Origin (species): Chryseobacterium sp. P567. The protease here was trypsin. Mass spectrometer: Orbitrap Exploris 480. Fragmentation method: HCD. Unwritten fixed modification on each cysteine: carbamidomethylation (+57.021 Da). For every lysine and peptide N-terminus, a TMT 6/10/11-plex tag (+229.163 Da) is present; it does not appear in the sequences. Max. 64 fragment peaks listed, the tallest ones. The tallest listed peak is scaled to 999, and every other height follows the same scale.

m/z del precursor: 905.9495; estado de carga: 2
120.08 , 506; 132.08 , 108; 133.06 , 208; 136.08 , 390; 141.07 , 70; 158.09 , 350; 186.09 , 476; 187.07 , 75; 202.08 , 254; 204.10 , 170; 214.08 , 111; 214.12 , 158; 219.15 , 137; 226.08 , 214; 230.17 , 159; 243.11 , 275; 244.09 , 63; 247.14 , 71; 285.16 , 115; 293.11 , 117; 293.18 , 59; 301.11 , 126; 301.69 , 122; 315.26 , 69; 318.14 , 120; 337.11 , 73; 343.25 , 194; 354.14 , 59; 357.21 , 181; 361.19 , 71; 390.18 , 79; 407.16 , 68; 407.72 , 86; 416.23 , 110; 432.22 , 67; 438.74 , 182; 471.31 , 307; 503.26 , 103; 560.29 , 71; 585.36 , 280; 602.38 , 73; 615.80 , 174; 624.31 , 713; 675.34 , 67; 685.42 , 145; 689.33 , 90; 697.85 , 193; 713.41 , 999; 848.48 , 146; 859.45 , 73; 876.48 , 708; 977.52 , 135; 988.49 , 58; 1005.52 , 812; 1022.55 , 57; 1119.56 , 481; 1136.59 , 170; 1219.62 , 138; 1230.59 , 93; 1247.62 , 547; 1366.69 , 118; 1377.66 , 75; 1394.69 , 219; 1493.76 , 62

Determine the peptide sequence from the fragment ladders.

Precursor neutral mass is 1809.884 Da (m/z 905.9495, charge state 2+).

y series from the C-terminal end, starting value H2O + H+ (19.018):
y1 133.06: +114.04 = N
y2 204.10: +71.04 = A
y3 318.14: +114.04 = N
What is left from the last y ion to MH+: 1492.75 = unidentified residues

b ions in order from the N-terminus, measured from a proton (1.007):
b1 343.25: +342.24 = L/I with the terminal +229.16
b2 471.31: +128.06 = Q
b3 585.36: +114.05 = N
b4 713.41: +128.05 = Q
b5 876.48: +163.07 = Y
b6 1005.52: +129.04 = E
b7 1119.56: +114.04 = N
b8 1247.62: +128.06 = Q
b9 1394.69: +147.07 = F
b10 1493.76: +99.07 = V
(MH+ - H2O) less the final b ion: 299.12 = unidentified residues

LQNQYENQFVNAN is the matched peptide, and its calculated mass is 1809.885 Da. Telling L from I takes more than these masses.

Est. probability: 0.99
Labelled peaks:
| m/z | ion |
|---|---|
| 713.41 | b4 |
| 1005.52 | b6 |
| 876.48 | b5 |
| 1247.62 | b8 |
| 120.08 | imm(F) |
| 1119.56 | b7 |
| 186.09 | y2-H2O |
| 136.08 | imm(Y) |
| 471.31 | b2 |
| 585.36 | b3 |
| 243.11 | int. QN |
| 1394.69 | b9 |
| 226.08 | int. EN-H2O |
| 133.06 | y1 |
| 343.25 | b1 |
| 204.10 | y2 |
| 230.17 | whole tag |
| 214.12 | int. VN |
| 848.48 | a5 |
| 685.42 | a4 |
| 1219.62 | a8 |
| 219.15 | int. FV-CO |
| 977.52 | a6 |
| 301.11 | y3-NH3 |
| 318.14 | y3 |
| 1366.69 | a9 |
| 293.11 | int. YE |
| 285.16 | int. VNA |
| 1230.59 | b8-NH3 |
| 390.18 | int. NQF |
| 1377.66 | b9-NH3 |
| 187.07 | y2-NH3 |
| 859.45 | b5-NH3 |
| 247.14 | int. FV |
| 361.19 | int. FVN |
| 315.26 | a1 |
| 407.16 | int. YEN |
| 432.22 | int. FVNA |
| 244.09 | int. EN |
| 1493.76 | b10 |
| 988.49 | b6-NH3 |